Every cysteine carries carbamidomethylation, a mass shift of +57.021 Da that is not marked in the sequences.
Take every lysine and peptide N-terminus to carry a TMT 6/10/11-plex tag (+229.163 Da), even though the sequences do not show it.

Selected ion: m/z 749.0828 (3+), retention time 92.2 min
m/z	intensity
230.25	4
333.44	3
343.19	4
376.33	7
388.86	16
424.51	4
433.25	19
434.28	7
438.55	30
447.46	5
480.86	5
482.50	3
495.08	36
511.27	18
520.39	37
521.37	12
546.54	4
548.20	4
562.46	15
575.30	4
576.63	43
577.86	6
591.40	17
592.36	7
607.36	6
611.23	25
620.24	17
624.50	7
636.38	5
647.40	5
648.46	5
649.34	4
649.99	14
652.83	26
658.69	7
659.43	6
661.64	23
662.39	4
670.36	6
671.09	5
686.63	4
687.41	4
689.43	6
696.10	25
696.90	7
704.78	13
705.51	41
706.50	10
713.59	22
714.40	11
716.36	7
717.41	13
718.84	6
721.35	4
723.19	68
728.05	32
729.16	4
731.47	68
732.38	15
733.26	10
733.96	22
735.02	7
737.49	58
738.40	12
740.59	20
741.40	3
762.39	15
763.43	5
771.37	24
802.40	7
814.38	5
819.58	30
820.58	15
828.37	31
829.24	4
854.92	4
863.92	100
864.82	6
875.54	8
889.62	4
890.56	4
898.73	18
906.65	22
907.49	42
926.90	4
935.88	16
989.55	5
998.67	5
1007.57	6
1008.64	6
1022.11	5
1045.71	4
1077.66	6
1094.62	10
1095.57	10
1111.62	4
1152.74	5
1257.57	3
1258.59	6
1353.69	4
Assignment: IPAHQVLYSTSGGNASGK
Chance of being right: 99%
Modified residues: only the fixed ones | Elemental formula: C93[13C]8H163N25[15N]2O30 | Monoisotopic mass: 2244.2268 Da | Mass error: -0.1 ppm | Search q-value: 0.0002 | Protein match: Myoferlin (Myof, Q69ZN7) | Taxon: Mus musculus | Observed mass: 2244.227 Da
What each peak is:
y1 376.33
y2 433.25
y3 520.39
y4 591.40
y5 705.51
y6 762.39
y7 819.58
y8 906.65
y9 1007.57
y10 1094.62
y11 1257.57
b1 343.19
b3 511.27
b4 648.46
b5 2+ 388.86
b6 875.54
b6 2+ 438.55
b7 2+ 495.08
b8 2+ 576.63
b13 2+ 771.37
b14 2+ 828.37
b15 2+ 863.92
b17 2+ 935.88
b10-H2O 2+ 661.64
y2 isotope 434.28
y3 isotope 521.37
y4 isotope 592.36
y5 isotope 706.50
y6 isotope 763.43
y7 isotope 820.58

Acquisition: This one is from Mus musculus. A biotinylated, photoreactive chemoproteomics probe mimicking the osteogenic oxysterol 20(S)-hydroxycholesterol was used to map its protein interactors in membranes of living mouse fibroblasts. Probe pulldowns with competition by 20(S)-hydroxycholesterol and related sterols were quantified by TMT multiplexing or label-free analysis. Sample conditions: strain: NIH3T3; material: cell lysate; extract: biotinylated 20(S)-hydroxycholesterol probe pulldown; method: TMT6plex labelling, real-time search. Digestion of the proteins employed trypsin. Tandem mass spectra were obtained by CID. Fragments were measured at unit resolution, so match them within 0.5 m/z.